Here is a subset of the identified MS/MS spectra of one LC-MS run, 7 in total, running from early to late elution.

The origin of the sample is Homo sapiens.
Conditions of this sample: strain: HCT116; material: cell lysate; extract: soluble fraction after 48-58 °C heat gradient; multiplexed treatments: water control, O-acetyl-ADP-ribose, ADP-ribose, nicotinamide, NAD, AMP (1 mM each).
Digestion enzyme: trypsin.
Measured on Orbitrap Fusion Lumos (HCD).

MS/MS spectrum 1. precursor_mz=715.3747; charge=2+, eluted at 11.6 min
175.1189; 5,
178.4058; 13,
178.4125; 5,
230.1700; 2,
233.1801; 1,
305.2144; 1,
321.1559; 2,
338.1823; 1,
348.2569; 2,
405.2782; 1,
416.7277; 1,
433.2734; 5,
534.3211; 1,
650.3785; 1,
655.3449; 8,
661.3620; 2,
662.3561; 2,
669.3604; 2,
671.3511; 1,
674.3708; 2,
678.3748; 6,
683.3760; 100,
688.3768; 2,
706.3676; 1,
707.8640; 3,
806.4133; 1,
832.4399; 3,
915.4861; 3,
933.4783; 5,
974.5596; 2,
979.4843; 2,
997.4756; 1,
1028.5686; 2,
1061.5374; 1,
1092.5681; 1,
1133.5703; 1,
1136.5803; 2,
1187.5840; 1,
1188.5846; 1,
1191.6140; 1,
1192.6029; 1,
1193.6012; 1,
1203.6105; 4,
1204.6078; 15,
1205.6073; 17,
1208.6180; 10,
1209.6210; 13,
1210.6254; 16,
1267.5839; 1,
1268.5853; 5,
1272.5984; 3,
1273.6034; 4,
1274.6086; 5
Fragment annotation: 175.1189 is y1 +R, 338.1823 is y2 +Y, 997.4756 is y9, 433.2734 is b1 +(tmtpro)-Q, 534.3211 is b2 +T, 678.3748 is b4 +GS, 979.4843 is b7 +PGM(ox), 1092.5681 is b8 +I, 321.1559 is y2-NH3, 688.3768 is y6-CH4SO, 933.4783 is y9-CH4SO, 915.4861 is b7-CH4SO, 1028.5686 is b8-CH4SO, 405.2782 is a1, 650.3785 is a4, 683.3760 is p-CH4SO++, 706.3676 is p-H2O++, 305.2144 is intact tag
Candidate peptides:
* (tmtpro)-QTGSPGM(ox)IYR (strong)

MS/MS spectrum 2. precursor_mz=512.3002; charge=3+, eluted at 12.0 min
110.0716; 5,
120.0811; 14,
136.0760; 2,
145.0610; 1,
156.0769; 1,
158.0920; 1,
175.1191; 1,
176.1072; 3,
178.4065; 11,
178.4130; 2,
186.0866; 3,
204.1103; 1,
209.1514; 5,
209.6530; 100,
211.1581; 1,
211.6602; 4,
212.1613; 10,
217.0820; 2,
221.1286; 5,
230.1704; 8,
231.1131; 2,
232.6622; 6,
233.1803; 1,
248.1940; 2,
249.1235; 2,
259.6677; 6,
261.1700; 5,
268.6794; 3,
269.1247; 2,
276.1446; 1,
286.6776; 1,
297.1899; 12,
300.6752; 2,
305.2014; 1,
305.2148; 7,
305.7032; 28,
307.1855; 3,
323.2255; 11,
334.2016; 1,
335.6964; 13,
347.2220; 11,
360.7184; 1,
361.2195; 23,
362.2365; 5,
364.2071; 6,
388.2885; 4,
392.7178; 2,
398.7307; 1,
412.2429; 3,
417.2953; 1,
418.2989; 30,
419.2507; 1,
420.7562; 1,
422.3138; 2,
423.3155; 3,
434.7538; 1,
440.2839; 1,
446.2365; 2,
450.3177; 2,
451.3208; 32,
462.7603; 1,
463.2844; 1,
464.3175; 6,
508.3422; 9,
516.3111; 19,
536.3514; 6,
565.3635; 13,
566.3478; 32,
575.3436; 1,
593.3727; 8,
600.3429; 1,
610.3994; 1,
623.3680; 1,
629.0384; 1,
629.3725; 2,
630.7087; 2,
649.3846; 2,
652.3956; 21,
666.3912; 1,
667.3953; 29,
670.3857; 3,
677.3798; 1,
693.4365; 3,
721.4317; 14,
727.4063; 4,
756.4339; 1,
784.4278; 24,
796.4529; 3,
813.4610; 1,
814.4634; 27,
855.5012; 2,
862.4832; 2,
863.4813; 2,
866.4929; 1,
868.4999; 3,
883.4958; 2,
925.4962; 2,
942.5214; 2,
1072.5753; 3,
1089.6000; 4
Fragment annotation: 451.3208 is y1 +K(tmtpro), 508.3422 is y2 +G, 565.3635 is y3 +G, 652.3956 is y4 +S, 362.2365 is b1 +(tmtpro)-G, 516.3111 is b3 +PG, 670.3857 is b5 +PG, 727.4063 is b6 +G, 784.4278 is b7 +G, 883.4958 is b8 +V, 756.4339 is a7, 855.5012 is a8, 305.2148 is intact tag
Candidate peptides:
* (tmtpro)-GPGPGGGVSGGK(tmtpro) (very strong)

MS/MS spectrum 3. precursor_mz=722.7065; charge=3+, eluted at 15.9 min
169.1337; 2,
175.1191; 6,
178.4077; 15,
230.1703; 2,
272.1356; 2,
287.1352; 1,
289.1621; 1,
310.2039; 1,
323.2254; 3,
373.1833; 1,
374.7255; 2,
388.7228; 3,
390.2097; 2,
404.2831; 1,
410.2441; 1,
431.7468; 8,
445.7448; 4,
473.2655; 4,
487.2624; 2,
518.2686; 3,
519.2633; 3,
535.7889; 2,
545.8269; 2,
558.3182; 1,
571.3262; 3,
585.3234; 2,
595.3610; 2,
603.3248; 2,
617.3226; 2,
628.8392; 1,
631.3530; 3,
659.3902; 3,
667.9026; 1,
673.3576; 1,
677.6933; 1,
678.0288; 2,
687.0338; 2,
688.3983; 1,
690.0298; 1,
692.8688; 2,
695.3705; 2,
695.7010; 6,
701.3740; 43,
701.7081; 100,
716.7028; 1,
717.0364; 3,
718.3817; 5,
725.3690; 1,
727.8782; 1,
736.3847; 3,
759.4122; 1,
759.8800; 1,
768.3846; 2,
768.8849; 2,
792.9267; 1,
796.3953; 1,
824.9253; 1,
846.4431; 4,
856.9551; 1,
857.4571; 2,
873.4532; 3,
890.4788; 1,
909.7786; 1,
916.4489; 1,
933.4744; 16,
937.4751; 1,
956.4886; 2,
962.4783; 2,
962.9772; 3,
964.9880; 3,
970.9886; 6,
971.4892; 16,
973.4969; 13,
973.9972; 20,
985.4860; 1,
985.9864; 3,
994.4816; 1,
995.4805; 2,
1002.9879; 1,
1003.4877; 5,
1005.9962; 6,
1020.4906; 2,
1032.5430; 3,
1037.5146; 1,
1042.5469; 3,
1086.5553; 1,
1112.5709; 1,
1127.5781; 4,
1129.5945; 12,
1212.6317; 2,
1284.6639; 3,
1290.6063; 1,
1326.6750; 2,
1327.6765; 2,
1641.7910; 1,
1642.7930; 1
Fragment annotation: 175.1191 is y1 +R, 289.1621 is y2 +N, 390.2097 is y3 +T, 518.2686 is y4 +Q, 631.3530 is y5 +L, 718.3817 is y6 +S, 846.4431 is y7 +Q, 933.4744 is y8 +S, 1032.5430 is y9 +V, 1129.5945 is y10 +P, 388.7228 is b3++ +(tmtpro)-RWE, 890.4788 is b4 +N, 445.7448 is b4++, 1037.5146 is b5 +M(ox), 519.2633 is b5++, 617.3226 is b7++ +PV, 768.3846 is b10++ +SQS, 824.9253 is b11++ +L, 272.1356 is y2-NH3, 373.1833 is y3-NH3, 916.4489 is y8-NH3, 1112.5709 is y10-NH3, 1212.6317 is y11-CH4SO, 1326.6750 is y12-CH4SO, 1641.7910 is y14-CH4SO, 759.4122 is b3-NH3, 873.4532 is b4-NH3, 1020.4906 is b5-NH3, 701.3740 is p-CH4SO+++, 716.7028 is p-H2O+++, 717.0364 is p-NH3+++, 701.7081 is p-CH4SO+++ 13C, 768.8849 is b10++ 13C, 1327.6765 is y12-CH4SO 13C, 1642.7930 is y14-CH4SO 13C
Candidate peptides:
* (tmtpro)-RWENM(ox)PVSQSLQTNR (very strong)

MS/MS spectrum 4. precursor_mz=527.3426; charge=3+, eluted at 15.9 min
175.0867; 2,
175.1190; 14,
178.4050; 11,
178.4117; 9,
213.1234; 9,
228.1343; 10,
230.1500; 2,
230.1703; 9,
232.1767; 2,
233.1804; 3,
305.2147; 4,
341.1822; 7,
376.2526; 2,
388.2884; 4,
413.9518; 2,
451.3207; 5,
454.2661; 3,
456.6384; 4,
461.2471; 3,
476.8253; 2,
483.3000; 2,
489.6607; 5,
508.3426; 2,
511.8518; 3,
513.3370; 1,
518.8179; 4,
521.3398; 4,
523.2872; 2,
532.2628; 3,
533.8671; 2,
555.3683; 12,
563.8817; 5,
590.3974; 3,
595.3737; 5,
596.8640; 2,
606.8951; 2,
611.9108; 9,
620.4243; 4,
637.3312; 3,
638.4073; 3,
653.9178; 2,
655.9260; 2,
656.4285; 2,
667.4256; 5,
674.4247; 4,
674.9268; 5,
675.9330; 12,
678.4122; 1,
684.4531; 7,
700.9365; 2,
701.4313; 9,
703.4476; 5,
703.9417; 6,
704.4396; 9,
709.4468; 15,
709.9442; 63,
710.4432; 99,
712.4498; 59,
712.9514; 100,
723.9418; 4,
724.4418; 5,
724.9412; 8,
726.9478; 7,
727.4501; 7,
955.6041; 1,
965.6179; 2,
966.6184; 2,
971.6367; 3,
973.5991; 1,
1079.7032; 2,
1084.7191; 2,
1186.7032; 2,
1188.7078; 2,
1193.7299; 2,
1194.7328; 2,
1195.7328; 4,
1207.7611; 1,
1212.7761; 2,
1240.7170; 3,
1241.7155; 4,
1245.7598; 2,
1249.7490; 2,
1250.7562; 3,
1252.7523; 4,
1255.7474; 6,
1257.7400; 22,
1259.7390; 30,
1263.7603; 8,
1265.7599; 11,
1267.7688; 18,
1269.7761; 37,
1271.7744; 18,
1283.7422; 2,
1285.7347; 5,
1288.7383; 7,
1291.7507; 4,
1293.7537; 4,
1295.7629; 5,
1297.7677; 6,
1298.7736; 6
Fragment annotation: 175.1190 is y1 +R, 563.8817 is y4++ +SK(tmtpro)K(tmtpro), 620.4243 is y5++ +I, 413.9518 is y5+++, 684.4531 is y6++ +Q, 456.6384 is y6+++, 489.6607 is y7+++ +V, 213.1234 is b2 +(ac)-AV, 341.1822 is b3 +Q, 454.2661 is b4 +I, 973.5991 is b6 +SK(tmtpro), 590.3974 is y2-NH3, 511.8518 is y3-NH3++, 555.3683 is y4-NH3++, 611.9108 is y5-NH3++, 675.9330 is y6-NH3++, 523.2872 is b5-H2O, 521.3398 is p-H2O+++, 305.2147 is intact tag
Candidate peptides:
* (ac)-AVQISK(tmtpro)K(tmtpro)R (strong)

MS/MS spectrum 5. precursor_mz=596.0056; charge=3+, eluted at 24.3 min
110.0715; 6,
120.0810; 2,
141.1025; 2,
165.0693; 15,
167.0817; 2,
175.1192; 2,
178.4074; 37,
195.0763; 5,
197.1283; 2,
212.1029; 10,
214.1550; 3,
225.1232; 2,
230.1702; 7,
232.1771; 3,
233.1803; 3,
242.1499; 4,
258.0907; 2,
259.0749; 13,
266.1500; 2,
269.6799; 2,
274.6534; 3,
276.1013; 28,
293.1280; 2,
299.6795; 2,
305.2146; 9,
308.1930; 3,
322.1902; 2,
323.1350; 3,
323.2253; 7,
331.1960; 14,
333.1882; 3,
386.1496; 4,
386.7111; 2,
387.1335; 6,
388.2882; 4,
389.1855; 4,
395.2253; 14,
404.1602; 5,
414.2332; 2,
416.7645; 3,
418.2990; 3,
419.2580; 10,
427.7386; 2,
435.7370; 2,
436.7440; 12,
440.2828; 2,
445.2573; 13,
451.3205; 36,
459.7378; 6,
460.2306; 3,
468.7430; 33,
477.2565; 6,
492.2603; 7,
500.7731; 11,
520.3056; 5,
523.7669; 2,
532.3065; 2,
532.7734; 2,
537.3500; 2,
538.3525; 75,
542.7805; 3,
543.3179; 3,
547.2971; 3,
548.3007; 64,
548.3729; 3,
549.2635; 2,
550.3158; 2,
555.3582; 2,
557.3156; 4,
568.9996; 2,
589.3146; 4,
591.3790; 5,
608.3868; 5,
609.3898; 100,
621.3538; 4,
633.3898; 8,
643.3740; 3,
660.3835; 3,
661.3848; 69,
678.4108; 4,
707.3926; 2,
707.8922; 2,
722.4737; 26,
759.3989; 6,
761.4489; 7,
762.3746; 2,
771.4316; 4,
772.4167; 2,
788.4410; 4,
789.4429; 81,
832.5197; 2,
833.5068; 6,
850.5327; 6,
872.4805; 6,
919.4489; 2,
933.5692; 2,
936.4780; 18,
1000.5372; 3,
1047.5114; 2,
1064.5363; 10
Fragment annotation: 451.3205 is y1 +K(tmtpro), 538.3525 is y2 +S, 269.6799 is y2++, 609.3898 is y3 +A, 722.4737 is y4 +L, 850.5327 is y5 +Q, 419.2580 is b1 +(tmtpro)-N, 548.3007 is b2 +E, 661.3848 is b3 +L, 789.4429 is b4 +Q, 936.4780 is b5 +M(ox), 1064.5363 is b6 +Q, 591.3790 is y3-H2O, 832.5197 is y5-H2O, 833.5068 is y5-NH3, 416.7645 is y5-H2O++, 933.5692 is y6-CH4SO, 643.3740 is b3-H2O, 771.4316 is b4-H2O, 772.4167 is b4-NH3, 872.4805 is b5-CH4SO, 919.4489 is b5-NH3, 1000.5372 is b6-CH4SO, 1047.5114 is b6-NH3, 520.3056 is a2, 633.3898 is a3, 761.4489 is a4, 214.1550 is int LQ-CO, 242.1499 is int LQ, 276.1013 is int QM(ox), 389.1855 is int LQM(ox), 404.1602 is int QM(ox)Q, 305.2146 is intact tag
Candidate peptides:
* (tmtpro)-NELQM(ox)QLASK(tmtpro) (very strong)

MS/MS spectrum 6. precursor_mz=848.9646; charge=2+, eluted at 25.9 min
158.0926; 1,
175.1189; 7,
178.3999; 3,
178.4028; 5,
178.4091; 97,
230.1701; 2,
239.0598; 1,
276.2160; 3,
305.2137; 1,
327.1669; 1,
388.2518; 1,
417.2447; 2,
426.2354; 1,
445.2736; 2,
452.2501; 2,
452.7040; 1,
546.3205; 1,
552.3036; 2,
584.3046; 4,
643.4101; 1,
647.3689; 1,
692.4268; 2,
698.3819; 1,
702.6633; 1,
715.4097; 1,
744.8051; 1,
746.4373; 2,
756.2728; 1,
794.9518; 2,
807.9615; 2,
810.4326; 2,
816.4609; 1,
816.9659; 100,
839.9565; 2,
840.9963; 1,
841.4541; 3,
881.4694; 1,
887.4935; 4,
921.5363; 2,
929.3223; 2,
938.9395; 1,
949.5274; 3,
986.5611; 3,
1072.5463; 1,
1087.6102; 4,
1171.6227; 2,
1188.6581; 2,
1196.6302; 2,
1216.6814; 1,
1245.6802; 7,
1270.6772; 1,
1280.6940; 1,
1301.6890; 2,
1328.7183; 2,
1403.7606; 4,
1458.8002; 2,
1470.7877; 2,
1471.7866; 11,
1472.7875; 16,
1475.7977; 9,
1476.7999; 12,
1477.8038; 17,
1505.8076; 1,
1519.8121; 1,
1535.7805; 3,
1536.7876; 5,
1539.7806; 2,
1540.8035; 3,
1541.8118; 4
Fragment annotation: 175.1189 is y1 +R, 417.2447 is y3 +LE, 715.4097 is y6 +NAL, 816.4609 is y7 +T, 887.4935 is y8 +A, 986.5611 is y9 +V, 1087.6102 is y10 +T, 1188.6581 is y11 +T, 1245.6802 is y12 +G, 452.2501 is b1 +(tmtpro)-M(ox), 810.4326 is b5, 881.4694 is b6 +A, 1280.6940 is b10, 158.0926 is y1-NH3, 698.3819 is y6-NH3, 1171.6227 is y11-NH3, 445.2736 is b2-CH4SO, 546.3205 is b3-CH4SO, 647.3689 is b4-CH4SO, 746.4373 is b5-CH4SO, 1216.6814 is b10-CH4SO, 816.9659 is p-CH4SO++, 839.9565 is p-H2O++, 305.2137 is intact tag
Candidate peptides:
* (tmtpro)-M(ox)GTTVATNALLER (strong)

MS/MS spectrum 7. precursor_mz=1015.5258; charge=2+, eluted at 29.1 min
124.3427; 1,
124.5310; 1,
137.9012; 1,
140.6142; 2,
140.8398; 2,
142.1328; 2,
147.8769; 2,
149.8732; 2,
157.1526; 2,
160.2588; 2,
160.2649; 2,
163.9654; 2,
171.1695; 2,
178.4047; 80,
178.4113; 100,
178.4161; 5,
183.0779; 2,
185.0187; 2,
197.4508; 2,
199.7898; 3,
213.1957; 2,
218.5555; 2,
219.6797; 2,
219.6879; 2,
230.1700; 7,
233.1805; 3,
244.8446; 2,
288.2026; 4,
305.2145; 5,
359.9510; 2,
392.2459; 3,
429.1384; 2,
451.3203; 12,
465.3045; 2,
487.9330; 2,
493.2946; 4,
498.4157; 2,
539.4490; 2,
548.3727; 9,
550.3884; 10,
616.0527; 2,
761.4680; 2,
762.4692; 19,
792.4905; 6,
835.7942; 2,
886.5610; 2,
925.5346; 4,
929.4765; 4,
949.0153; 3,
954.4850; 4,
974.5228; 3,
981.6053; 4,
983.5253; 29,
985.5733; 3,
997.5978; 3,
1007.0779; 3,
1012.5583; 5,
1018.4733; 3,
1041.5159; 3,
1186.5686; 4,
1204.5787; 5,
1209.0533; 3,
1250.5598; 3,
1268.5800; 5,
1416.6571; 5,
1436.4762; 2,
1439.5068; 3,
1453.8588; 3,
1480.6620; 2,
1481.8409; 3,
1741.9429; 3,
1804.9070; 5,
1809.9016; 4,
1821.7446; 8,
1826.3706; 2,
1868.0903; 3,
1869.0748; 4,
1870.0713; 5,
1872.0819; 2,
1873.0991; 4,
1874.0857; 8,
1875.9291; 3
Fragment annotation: 451.3203 is y1 +K(tmtpro), 550.3884 is y2 +V, 762.4692 is y4 +PD, 925.5346 is y5 +Y, 1012.5583 is y6 +S, 392.2459 is b1 +(tmtpro)-S, 493.2946 is b2 +T, 1268.5800 is b9, 1480.6620 is b11 +PD, 954.4850 is b7-CH4SO, 1041.5159 is b8-CH4SO, 1204.5787 is b9-CH4SO, 1250.5598 is b9-H2O, 1416.6571 is b11-CH4SO, 465.3045 is a2, 983.5253 is p-CH4SO++, 305.2145 is intact tag
Candidate peptides:
* (tmtpro)-STM(ox)GSSFSYPDVK(tmtpro) (strong)